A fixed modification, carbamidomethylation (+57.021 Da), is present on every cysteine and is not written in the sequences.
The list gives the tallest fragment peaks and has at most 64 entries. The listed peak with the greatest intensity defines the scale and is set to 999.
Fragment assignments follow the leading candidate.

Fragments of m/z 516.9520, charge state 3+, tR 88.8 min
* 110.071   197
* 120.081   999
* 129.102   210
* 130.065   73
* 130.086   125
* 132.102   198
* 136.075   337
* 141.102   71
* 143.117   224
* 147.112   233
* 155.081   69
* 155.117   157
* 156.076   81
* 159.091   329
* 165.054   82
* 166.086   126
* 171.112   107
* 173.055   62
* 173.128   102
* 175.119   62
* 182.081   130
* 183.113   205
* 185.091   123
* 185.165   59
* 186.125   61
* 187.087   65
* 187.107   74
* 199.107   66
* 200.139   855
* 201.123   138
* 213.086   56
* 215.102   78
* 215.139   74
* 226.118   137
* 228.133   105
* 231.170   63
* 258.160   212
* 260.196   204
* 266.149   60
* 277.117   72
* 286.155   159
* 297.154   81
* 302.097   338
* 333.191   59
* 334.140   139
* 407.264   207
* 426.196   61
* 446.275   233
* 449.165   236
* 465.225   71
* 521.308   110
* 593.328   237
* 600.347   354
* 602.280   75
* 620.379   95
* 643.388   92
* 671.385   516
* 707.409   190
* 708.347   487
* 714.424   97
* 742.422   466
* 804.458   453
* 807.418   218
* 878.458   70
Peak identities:
y1: 147.112
y2: 260.196
y3: 407.264
y5: 593.328
y6: 708.347
y7: 807.418
y8: 878.458
b2: 186.125
b4: 446.275
b6: 600.347
b7: 671.385
b8: 742.422
y1-18: 129.102
y1-17: 130.086
b3-18(2+): 141.102
a7: 643.388
a8: 714.424
int PGA: 226.118
int PGAA: 297.154
int DGE: 302.097
int GEF: 334.140
int DGEF: 449.165
imm. F: 120.081
Proposed peptide: KGIFPGAAVDGEFIK
Confidence in the match: near certain, 99%
Molecular formula: C73H113N17O20
Precursor mass error: -0.4 ppm
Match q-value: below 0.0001
Source protein: Carboxylic ester hydrolase (ces2a, Q08BF1)
Organism: Danio rerio
Measured neutral mass: 1547.834 Da
Residues the ladder does not order: K1-G2, I3-F4, P5-G6, G11-E12

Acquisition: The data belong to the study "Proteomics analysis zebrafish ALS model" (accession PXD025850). Organism of origin: Danio rerio. Proteomics of 6 day old zebrafish larvae comparing a stable C9orf72 knockdown line (C9-miR, synthetic miRNA) with wild-type siblings. The study asks how reduced C9orf72 function alters the larval proteome in an ALS/FTD model. Experimental condition: material: whole larvae; time: 6 days post fertilization. The enzyme used for digestion was trypsin. What were the spectra measured on? Q Exactive.